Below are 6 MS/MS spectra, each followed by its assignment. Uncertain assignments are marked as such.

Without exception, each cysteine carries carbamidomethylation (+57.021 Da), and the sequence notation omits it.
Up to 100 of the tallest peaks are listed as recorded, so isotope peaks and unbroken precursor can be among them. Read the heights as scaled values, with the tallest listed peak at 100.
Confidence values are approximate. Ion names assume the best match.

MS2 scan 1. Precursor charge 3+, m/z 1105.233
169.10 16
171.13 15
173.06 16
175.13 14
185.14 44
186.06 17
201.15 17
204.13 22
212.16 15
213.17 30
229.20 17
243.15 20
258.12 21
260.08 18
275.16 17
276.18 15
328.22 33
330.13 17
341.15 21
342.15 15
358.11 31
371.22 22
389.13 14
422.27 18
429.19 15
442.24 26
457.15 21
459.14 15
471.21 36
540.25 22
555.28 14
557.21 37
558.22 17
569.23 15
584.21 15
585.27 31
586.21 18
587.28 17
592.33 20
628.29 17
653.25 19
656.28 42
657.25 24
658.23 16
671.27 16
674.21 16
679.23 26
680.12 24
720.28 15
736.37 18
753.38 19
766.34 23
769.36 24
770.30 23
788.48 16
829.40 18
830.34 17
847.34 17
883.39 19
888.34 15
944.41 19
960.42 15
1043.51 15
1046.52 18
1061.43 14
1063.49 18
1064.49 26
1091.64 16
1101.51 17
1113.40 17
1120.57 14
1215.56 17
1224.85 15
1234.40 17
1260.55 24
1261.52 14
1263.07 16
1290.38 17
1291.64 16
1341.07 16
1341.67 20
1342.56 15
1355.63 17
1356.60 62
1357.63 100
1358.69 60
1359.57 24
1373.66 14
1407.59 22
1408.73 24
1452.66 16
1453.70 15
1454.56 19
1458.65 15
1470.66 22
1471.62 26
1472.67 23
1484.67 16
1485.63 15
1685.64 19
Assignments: nothing assigned
Candidate peptides: none found

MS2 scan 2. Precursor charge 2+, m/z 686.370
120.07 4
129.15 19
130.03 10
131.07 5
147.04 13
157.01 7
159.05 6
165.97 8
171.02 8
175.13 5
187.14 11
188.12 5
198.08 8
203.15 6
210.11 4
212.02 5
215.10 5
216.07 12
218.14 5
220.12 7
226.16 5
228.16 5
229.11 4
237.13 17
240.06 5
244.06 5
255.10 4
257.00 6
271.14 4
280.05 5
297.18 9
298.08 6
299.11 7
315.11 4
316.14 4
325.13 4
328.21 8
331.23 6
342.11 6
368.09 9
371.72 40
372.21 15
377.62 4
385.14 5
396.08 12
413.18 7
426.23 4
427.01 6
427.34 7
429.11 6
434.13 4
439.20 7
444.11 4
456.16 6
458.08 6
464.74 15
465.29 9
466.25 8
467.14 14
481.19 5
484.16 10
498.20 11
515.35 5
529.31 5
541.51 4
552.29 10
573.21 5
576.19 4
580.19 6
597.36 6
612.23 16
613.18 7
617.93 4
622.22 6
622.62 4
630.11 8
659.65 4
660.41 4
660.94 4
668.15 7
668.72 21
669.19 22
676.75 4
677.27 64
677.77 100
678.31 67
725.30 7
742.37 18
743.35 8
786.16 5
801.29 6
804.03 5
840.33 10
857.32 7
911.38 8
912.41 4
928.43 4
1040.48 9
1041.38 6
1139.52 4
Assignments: nothing assigned
Candidate peptides: not identified

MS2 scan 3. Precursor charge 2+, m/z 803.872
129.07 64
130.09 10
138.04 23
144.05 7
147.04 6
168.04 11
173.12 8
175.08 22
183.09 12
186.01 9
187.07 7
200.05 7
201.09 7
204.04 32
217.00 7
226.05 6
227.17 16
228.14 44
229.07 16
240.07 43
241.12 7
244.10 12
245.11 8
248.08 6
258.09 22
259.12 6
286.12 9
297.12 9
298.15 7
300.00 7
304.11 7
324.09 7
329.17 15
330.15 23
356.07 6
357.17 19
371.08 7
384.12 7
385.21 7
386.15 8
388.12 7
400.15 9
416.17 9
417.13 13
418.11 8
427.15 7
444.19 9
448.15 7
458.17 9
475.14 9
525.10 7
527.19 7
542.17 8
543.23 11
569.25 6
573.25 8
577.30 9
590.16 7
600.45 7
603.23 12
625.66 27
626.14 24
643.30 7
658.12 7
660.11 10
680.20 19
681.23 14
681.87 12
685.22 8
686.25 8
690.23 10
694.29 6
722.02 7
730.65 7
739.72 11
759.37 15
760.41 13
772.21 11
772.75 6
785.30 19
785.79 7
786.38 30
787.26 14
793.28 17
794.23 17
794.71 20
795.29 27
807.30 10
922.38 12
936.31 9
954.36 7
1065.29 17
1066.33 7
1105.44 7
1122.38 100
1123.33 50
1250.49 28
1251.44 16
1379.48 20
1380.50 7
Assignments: b2 at 129.07, y1 at 175.08, a3 at 200.05, b3 at 228.14, y2-H2O at 286.12, y2 at 304.11, a4 at 329.17, b4 at 357.17, y3-NH3 at 416.17, b6 at 542.17, y10++ at 625.66, y5 at 680.20, b7 at 685.22, y11++ at 690.23, y12++ at 739.72, a8 at 786.38, y6 at 793.28, parent-H2O++ at 794.71, y7 at 922.38, y8 at 1065.29, y8 13C at 1066.33, y9-NH3 at 1105.44, y9 at 1122.38, y9 13C at 1123.33, y10 at 1250.49, y10 13C at 1251.44, y11 at 1379.48, y11 13C at 1380.50
Candidate peptides:
* GAVEKGE(me)ELSCEER, 80%
* GAVEKGEE(me)LSCEER, 5%
Positional isomers that this scan does not fully resolve.
Protein: 14-3-3 protein sigma (SFN, P31947)

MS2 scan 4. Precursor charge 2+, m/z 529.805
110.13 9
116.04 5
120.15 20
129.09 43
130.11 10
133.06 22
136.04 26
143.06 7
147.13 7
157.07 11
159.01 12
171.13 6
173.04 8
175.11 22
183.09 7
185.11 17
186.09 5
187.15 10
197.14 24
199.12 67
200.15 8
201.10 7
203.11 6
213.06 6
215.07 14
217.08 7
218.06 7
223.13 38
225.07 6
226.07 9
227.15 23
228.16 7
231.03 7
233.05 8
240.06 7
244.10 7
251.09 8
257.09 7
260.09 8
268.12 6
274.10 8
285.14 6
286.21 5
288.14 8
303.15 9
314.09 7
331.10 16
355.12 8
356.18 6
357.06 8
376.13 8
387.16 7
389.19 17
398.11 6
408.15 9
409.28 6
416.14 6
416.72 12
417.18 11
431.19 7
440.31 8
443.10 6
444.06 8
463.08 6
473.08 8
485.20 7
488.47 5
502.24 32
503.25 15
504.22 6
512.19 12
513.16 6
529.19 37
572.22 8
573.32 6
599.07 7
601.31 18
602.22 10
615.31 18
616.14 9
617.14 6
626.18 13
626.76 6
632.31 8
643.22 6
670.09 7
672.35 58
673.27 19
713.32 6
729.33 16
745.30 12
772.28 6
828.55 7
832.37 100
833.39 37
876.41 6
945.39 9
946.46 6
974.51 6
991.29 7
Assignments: y1-H2O at 157.07, y1 at 175.11, a2 at 199.12, b2 at 227.15, b3 at 387.16, y3 at 389.19, y7++ at 416.72, y4-NH3 at 485.20, y4 at 502.24, y5 at 615.31, y5 13C at 616.14, y6 at 672.35, y6 13C at 673.27, y7 at 832.37, y7 13C at 833.39, y8 at 945.39, y8 13C at 946.46
Candidate peptides:
* LLCGLLAE(me)R, 85%
Protein: Macrophage migration inhibitory factor (MIF, P14174)

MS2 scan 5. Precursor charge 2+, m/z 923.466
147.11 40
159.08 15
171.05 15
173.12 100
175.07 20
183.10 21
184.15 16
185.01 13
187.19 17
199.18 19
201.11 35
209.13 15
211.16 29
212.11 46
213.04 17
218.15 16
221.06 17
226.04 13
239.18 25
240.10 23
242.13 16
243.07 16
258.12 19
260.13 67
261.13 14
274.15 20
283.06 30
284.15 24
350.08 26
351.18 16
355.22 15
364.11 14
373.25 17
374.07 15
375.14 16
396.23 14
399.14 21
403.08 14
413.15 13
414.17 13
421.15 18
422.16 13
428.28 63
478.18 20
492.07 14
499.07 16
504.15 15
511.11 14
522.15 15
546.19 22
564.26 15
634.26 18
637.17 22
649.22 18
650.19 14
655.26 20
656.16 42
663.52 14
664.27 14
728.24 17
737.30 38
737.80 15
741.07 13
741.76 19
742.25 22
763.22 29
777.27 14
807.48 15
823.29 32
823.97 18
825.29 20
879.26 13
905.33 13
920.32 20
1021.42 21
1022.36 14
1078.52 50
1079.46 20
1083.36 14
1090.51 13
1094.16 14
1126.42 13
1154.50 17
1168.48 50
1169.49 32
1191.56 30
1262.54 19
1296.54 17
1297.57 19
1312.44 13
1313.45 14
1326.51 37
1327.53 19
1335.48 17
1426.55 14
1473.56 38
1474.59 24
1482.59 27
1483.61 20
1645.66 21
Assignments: y1 at 147.11, a2 at 173.12, b2-H2O at 183.10, b2 at 201.11, y2-H2O at 242.13, y2-NH3 at 243.07, y2 at 260.13, y3-H2O at 355.22, b3 at 364.11, y3 at 373.25, b4-H2O at 403.08, b4 at 421.15, a5 at 522.15, y5 at 634.26, b12++ at 737.30, y12++ at 741.76, y6 at 763.22, y13++ at 823.29, b7 at 825.29, y8 at 1021.42, y8 13C at 1022.36, b9 at 1083.36, y9 at 1168.48, y9 13C at 1169.49, y10 at 1296.54, b11 at 1326.51, b11 13C at 1327.53, b12 at 1473.56, b12 13C at 1474.59, y12 at 1482.59, y12 13C at 1483.61, y13 at 1645.66
Candidate peptides:
* SIYGEKFE(me)DENFILK, 50%
* SIYGEKFED(me)ENFILK, 20%
* SIYGEKFEDE(me)NFILK, 20%
Positional isomers that this scan does not fully resolve.
Protein: Peptidyl-prolyl cis-trans isomerase A (PPIA, P62937)

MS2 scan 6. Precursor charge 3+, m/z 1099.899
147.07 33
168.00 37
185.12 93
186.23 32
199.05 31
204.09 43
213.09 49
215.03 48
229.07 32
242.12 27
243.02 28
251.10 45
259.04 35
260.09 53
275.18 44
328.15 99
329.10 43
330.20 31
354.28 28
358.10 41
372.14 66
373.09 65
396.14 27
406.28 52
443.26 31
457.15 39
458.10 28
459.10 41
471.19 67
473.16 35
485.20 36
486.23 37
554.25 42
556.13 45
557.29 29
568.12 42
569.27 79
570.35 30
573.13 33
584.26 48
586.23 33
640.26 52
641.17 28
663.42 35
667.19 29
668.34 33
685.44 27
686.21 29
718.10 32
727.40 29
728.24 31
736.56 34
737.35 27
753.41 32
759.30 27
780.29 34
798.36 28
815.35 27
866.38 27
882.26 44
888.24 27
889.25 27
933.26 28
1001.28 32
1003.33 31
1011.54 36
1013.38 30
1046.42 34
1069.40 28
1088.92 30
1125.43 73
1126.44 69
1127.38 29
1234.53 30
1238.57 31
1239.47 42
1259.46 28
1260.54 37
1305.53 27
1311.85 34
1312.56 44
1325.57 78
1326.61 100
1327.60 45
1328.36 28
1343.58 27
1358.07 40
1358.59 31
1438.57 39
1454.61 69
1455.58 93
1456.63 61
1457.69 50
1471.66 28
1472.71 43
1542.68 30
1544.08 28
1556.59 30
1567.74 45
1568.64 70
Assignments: y1 at 147.07, a2 at 185.12, b2 at 213.09, y2 at 275.18, b3 at 328.15, y3 at 406.28, b4 at 471.19, y4 at 569.27, y4 13C at 570.35, b5 at 584.26, y5 at 640.26, y5 13C at 641.17, b6 at 685.44, b13++ at 736.56, y6 at 753.41, b7 at 798.36, y8 at 1011.54, b9 at 1013.38, y9 at 1125.43, y10 at 1238.57, y11 at 1325.57, y23++ at 1358.07, y12 at 1454.61, b13 at 1471.66, y13 at 1567.74
Candidate peptides:
* VLDE(me)LTLSKTDLEMQIESLNEELAYMKK, 80%

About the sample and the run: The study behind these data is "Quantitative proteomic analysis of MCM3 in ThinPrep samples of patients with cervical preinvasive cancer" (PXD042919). Species sampled: Homo sapiens. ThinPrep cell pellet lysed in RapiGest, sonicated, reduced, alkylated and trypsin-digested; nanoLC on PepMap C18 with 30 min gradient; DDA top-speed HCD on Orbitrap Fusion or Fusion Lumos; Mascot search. Protease used: trypsin. Fragment masses are of low resolution, good to about 0.5 m/z.